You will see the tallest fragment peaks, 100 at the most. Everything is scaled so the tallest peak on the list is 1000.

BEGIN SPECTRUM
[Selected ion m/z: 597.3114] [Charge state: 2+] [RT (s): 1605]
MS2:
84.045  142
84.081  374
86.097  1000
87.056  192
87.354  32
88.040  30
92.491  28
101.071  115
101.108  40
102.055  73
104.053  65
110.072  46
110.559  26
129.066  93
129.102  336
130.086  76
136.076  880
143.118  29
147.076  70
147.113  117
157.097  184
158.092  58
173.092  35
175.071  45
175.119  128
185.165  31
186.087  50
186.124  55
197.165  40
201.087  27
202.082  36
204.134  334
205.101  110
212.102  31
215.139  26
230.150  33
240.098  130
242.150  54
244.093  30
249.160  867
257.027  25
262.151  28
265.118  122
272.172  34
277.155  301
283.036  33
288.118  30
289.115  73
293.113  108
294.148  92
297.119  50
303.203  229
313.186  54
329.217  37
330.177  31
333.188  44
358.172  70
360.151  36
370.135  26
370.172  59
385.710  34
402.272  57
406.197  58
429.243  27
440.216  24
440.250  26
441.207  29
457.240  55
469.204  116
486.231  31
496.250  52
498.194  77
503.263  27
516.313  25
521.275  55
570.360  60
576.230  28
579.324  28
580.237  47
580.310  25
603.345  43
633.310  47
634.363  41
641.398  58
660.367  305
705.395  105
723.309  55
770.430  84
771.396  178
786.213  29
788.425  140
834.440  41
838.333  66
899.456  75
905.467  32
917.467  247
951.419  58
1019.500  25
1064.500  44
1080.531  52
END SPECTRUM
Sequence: IYEQGSNVVGK
ID confidence: 99%
Modifications: none | Formula: C52H84N14O18 | Monoisotopic mass: 1192.6088 Da | Explained intensity: 69% | Bonds covered: 10 of 10 | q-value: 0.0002 | Measured neutral mass: 1192.608 Da | Residues whose order the peaks leave open: none
Interpreted peaks:
Imm-L/I	86.097
Imm-Y	136.076
a2	249.160
Imm-K-NH3	84.081
y1-H2O	129.102
y2	204.134
y7	660.367
b2	277.155
y9	917.467
y3	303.203
Imm-N	87.056
int. VG	157.097
y8-NH3	771.396
Imm-E-H2O	84.045
y8	788.425
int. YE-CO	265.118
y1	147.113
Imm-Q	101.071
int. YE	293.113
y1-NH3	130.086
y9-H2O	899.456
Imm-E	102.055
int. GSNV	358.172
b3	406.197
int. QG-CO	158.092
y4	402.272
y2-H2O	186.124
int. NVV	313.186
y10	1080.531
int. QG	186.087
y6	603.345
Imm-K	101.108
int. SN	202.082
y8-H2O 2+	385.710
y5	516.313

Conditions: The origin of the sample is Sparus aurata. Digest: trypsin. The mass spectrometer used for acquisition was Q Exactive.